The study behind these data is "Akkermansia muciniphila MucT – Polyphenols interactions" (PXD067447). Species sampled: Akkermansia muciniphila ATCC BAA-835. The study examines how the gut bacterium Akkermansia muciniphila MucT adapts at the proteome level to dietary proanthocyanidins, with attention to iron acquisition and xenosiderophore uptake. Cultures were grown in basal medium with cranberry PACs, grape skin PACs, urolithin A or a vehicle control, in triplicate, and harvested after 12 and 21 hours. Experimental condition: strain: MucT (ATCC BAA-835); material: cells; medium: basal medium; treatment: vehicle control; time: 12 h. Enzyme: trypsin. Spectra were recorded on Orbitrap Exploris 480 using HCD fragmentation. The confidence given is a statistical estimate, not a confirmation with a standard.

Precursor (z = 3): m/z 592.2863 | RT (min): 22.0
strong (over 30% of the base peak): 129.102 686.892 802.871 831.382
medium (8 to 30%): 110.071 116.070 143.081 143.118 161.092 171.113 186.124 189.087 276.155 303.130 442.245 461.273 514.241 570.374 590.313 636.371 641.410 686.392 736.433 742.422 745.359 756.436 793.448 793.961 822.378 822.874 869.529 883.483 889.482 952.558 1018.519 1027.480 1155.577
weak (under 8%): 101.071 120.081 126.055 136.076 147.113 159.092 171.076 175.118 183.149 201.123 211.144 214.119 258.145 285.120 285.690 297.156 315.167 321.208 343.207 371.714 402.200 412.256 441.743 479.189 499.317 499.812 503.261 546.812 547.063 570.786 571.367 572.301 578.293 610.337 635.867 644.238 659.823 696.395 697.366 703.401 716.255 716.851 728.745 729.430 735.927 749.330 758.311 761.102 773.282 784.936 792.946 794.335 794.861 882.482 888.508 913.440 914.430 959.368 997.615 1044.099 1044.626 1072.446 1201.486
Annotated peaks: 147.113 -> y1+ +K, 276.155 -> y2+ +E, 461.273 -> y4+ +GK, 590.313 -> y5+ +E, 703.401 -> y6+ +I, 889.482 -> y7+ +W, 1018.519 -> y8+ +E, 1155.577 -> y9+ +H, 578.293 -> y9++, 659.823 -> y10++ +Y, 716.851 -> y11++ +N, 745.359 -> y12++ +G, 802.871 -> y13++ +N[Deamidated], 831.382 -> y14++ +G, 171.113 -> b2+ +LG, 1072.446 -> b9+, 129.102 -> y1-H2O+, 572.301 -> y5-H2O+, 822.378 -> y14-H2O++, 822.874 -> y14-NH3++, 143.118 -> a2+, 258.145 -> a3+, 297.156 -> internal EGK-H2O, 315.167 -> internal EGK, 110.071 -> H immonium, 136.076 -> Y immonium, 159.092 -> W immonium
Leading candidate: LGN[Deamidated]GNYHEWIEGKEK, very high
PTMs: deamidation on N3 | Formula: C79H115N21O26 | Cleavages seen: 13 of 14 | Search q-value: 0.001 | Measured neutral mass: 1773.837 Da | Stretches of unproven order: G12-K13